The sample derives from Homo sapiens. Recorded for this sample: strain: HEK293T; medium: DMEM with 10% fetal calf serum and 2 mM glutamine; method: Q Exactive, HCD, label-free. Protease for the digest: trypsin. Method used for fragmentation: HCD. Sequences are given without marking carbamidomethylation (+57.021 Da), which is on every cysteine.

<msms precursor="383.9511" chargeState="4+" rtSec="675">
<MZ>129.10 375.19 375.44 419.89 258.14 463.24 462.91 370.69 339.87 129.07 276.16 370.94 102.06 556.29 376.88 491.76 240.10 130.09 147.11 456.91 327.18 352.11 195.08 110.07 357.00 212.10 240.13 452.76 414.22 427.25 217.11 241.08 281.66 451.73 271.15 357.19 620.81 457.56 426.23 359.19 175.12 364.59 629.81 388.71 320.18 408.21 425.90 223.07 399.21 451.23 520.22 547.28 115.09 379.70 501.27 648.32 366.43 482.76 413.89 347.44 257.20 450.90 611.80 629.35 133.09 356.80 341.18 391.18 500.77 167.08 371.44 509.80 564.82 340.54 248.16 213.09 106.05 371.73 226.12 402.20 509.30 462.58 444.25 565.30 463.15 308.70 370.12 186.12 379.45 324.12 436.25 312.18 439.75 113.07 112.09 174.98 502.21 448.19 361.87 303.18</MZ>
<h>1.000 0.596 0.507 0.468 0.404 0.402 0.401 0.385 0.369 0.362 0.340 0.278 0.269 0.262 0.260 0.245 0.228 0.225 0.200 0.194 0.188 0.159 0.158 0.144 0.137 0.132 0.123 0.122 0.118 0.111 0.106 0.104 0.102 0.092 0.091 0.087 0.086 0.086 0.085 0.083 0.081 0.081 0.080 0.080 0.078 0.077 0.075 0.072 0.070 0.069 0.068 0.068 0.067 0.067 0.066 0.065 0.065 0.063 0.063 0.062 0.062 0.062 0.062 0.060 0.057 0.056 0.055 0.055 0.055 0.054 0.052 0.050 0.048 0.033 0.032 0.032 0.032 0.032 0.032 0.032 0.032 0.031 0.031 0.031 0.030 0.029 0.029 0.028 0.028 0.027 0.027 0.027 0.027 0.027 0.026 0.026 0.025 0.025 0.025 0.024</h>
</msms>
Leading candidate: EQEELKKKEDEK (0.99)
Mods: none; Chemical formula: C64H109N17O26; Monoisotopic mass: 1531.7730 Da; Mass error: +1.5 ppm; Explained intensity: 33%; Bonds covered: 9 of 11; Measured neutral mass: 1531.775 Da; Stretches of unproven order: E1-Q2
Identified fragments: y1-H2O 129.10, y2-H2O 258.14, y8³⁺ 339.87, y2 276.16, a1 102.06, b2-H2O 240.10, y1-NH3 130.09, y1 147.11, y7²⁺ 452.76, b2-NH3 241.08, b10-NH3²⁺ 620.81, y10³⁺ M+1 426.23, y6²⁺ 388.71, y10³⁺ 425.90, y4 520.22, p-NH3⁴⁺ 379.70, int(KKED) 501.27, y5 648.32, y3 391.18, y9-H2O²⁺ 564.82, y8²⁺ 509.30, y7-NH3²⁺ 444.25, y9-NH3²⁺ 565.30, b3-NH3 370.12, p-H2O⁴⁺ 379.45, y4-H2O 502.21